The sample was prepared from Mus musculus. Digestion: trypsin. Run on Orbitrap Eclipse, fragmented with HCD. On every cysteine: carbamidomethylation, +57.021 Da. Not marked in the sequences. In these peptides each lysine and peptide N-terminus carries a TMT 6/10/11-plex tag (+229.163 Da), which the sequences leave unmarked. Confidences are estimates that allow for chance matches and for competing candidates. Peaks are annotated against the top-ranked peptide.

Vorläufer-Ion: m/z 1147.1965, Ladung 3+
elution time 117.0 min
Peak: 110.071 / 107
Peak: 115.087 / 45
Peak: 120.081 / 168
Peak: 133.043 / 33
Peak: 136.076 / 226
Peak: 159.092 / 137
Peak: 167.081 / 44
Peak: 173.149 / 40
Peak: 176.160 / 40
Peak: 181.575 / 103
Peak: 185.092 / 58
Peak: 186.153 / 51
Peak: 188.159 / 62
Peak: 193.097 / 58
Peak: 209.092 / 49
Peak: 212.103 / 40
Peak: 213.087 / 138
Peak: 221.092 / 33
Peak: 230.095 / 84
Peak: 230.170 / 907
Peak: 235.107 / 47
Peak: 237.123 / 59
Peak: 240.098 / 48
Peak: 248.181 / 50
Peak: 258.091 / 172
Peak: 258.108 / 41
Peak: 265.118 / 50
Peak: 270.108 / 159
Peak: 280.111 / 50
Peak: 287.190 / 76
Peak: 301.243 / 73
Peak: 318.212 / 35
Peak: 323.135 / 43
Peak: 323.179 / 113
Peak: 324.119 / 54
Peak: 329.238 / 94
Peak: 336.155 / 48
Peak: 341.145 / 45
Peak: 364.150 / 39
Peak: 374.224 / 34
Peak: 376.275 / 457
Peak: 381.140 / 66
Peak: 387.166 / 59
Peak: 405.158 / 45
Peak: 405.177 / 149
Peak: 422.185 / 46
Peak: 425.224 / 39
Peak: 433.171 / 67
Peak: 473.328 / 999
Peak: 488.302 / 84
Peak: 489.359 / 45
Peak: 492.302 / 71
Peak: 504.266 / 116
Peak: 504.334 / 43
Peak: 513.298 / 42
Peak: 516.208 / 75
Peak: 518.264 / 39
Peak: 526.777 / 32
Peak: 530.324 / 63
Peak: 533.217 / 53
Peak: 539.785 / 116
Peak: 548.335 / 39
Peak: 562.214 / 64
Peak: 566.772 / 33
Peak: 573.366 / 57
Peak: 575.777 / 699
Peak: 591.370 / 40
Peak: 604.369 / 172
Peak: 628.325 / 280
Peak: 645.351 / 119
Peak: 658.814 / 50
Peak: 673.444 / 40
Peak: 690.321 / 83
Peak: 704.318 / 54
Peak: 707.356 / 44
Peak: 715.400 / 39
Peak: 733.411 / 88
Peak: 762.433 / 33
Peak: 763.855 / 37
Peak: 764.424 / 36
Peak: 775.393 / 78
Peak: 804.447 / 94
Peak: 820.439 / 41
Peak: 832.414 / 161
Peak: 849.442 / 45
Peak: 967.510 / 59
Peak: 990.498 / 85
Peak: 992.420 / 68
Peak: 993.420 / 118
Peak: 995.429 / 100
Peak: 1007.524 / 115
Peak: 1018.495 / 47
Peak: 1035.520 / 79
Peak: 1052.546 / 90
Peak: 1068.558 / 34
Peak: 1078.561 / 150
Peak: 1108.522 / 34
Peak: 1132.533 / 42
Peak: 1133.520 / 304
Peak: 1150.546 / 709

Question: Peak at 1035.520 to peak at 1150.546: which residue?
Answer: Between the peaks lies a gap of 115.026, matching aspartate (D), for which the residue mass is 115.027.

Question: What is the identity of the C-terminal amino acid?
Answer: Residue: lysine (K).

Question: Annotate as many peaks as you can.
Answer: {"376.28": "y1", "473.33": "y2", "604.37": "y3", "733.41": "y4", "804.45": "y5", "967.51": "y6", "1068.56": "y7", "287.19": "b1", "374.22": "b2", "530.32": "b3", "645.35": "b4", "323.18": "b4++", "849.44": "b6", "425.22": "b6++", "1035.52": "b7", "518.26": "b7++", "1150.55": "b8", "575.78": "b8++", "704.32": "b10++", "715.40": "y4-H2O", "513.30": "b3-NH3", "628.33": "b4-NH3", "775.39": "b5-NH3", "832.41": "b6-NH3", "1018.50": "b7-NH3", "1132.53": "b8-H2O", "1133.52": "b8-NH3", "566.77": "b8-H2O++", "1007.52": "a7", "185.09": "int DP-CO", "193.10": "int GY-CO", "213.09": "int DP", "221.09": "int GY", "230.10": "int PC-CO", "235.11": "int YA", "237.12": "int TY-CO", "240.10": "int EQ-H2O", "258.09": "int PC", "258.11": "int EQ", "265.12": "int TY", "270.11": "int PDG", "336.16": "int TYA", "341.15": "int QPD", "364.15": "int YAE", "405.16": "int PCF", "433.17": "int PDGY", "533.22": "int PCFQ", "562.21": "int PDGYE", "120.08": "imm F", "133.04": "imm C(cam)", "136.08": "imm Y", "159.09": "imm W", "230.17": "tag ion"}

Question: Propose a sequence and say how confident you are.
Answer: GSRDFGWDPCFQPDGYEQTYAEMPK
Probability: 0.99
Competing matches: n/a

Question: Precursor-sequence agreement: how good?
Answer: The deviation from the calculated m/z of 1147.1970 is -0.4 ppm.

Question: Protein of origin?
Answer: Inosine triphosphate pyrophosphatase (Itpa, Q9D892), residues 145 to 169.

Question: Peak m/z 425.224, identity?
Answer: Assignment for m/z 425.224: b6++, i.e. the first 6 residues (GSRDFG), charge 2+.

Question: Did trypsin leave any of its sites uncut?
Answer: n = 1; after R3.